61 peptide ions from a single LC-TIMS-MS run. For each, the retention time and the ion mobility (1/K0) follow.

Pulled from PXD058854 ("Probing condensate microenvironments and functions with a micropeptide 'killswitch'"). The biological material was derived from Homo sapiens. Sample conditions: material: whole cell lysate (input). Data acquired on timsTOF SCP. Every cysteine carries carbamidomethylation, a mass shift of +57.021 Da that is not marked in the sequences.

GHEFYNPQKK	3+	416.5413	12.3	0.705
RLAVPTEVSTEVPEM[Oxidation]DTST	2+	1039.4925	34.0	1.172
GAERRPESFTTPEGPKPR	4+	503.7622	16.0	0.853
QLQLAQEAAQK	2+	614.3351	21.5	0.924
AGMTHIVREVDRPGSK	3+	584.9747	17.0	0.841
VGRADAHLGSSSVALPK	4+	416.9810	23.1	0.798
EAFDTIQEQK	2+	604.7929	21.2	0.911
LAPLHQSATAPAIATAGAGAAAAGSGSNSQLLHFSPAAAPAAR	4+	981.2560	41.3	1.136
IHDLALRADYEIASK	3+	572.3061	29.7	0.788
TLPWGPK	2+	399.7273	29.3	0.711
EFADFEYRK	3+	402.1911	25.6	0.721
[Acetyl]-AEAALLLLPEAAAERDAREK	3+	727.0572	53.6	0.931
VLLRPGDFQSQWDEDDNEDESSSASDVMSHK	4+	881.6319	37.8	1.021
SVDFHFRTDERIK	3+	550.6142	26.0	0.806
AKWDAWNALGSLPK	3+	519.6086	44.5	0.770
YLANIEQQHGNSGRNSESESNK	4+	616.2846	14.7	0.872
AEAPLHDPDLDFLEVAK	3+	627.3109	45.7	0.859
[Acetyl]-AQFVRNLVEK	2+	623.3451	46.0	0.923
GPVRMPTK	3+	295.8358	14.2	0.643
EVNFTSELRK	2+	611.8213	25.7	0.902
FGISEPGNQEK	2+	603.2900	21.9	0.892
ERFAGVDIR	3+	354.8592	25.9	0.721
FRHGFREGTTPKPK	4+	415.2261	11.4	0.745
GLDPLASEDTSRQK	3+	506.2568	22.7	0.783
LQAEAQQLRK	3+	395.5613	13.5	0.706
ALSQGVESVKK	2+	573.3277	13.7	0.913
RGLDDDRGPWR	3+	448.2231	18.6	0.751
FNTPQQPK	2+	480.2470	15.0	0.813
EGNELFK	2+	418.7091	21.2	0.757
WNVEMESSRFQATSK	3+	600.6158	30.1	0.845
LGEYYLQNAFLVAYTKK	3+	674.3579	48.5	0.933
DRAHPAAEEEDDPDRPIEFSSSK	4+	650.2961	21.1	0.904
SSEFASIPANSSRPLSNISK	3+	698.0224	32.3	0.885
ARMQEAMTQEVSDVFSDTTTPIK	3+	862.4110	45.5	0.983
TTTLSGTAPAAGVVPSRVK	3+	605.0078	27.0	0.958
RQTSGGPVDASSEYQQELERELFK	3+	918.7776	42.3	1.034
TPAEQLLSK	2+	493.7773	23.9	0.813
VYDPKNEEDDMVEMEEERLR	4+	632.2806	34.7	0.890
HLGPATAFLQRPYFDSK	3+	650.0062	37.7	0.933
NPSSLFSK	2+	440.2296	23.2	0.773
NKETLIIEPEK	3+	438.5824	24.4	0.804
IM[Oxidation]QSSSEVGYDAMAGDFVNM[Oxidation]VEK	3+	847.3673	43.1	1.098
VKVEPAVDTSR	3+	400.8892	15.7	0.714
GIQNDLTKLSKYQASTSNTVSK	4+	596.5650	26.3	0.898
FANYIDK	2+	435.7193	21.2	0.755
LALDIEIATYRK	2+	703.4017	39.9	1.033
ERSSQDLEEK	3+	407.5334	12.2	0.719
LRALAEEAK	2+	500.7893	14.6	0.870
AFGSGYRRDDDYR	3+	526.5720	14.7	0.814
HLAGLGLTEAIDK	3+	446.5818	34.0	0.771
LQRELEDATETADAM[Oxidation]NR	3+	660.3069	27.4	0.921
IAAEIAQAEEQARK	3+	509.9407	23.0	0.778
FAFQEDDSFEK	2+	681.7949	32.9	0.955
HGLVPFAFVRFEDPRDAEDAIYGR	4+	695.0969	49.9	0.963
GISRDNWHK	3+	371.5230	11.7	0.669
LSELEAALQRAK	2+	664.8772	31.8	1.017
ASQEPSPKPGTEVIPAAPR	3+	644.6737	25.0	0.931
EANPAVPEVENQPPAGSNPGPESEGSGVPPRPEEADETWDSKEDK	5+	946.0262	31.0	1.103
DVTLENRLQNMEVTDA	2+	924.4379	39.9	1.116
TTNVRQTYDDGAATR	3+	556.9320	13.1	0.774
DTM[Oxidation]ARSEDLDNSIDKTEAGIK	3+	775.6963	25.4	1.001